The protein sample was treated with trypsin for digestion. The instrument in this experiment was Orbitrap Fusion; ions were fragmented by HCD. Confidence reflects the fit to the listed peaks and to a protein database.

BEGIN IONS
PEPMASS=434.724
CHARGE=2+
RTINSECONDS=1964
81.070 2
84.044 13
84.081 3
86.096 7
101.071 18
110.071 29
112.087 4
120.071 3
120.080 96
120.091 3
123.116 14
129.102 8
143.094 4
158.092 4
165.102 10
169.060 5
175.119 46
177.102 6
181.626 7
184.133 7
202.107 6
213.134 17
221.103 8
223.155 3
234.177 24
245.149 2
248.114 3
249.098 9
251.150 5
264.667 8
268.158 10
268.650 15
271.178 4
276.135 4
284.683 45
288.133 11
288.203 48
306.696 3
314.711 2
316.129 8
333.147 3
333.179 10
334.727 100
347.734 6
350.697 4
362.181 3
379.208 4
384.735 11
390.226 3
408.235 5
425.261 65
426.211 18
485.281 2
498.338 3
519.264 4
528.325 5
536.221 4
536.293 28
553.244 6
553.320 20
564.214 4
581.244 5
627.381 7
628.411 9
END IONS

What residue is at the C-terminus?
That is arginine (R).

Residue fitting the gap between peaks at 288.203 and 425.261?
With a residue mass of 137.059, histidine (H) matches the gap of 137.058.

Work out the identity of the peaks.
m/z 175.119: y1
m/z 288.203: y2
m/z 425.261: y3
m/z 553.320: y4
m/z 350.697: y5(2+)
m/z 379.208: y6(2+)
m/z 169.060: b2
m/z 316.129: b3
m/z 581.244: b5
m/z 158.092: y1-NH3
m/z 271.178: y2-NH3
m/z 408.235: y3-NH3
m/z 536.293: y4-NH3
m/z 268.650: y4-NH3(2+)
m/z 564.214: b5-NH3
m/z 84.044: a1
m/z 288.133: a3
m/z 426.211: precursor-NH3(2+)
m/z 223.155: int. HL-CO
m/z 251.150: int. HL
m/z 276.135: int. FQ
m/z 86.096: imm L/I
m/z 101.071: imm Q
m/z 110.071: imm H
m/z 112.087: imm R-NH3
m/z 120.080: imm F

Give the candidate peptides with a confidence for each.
{"[-17.0265]-QGFQHLR": "99%"}

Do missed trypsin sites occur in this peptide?
Zero.

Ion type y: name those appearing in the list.
y1, y2, y3, y4, y5 and y6.

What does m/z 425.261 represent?
The m/z 425.261 peak is y3, meaning the last 3 residues (HLR), charge 1+.

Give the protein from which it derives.
L-ascorbate peroxidase 3 (APX3, Q42564), residues 134 to 140; it is shared, with other genes numbering 1.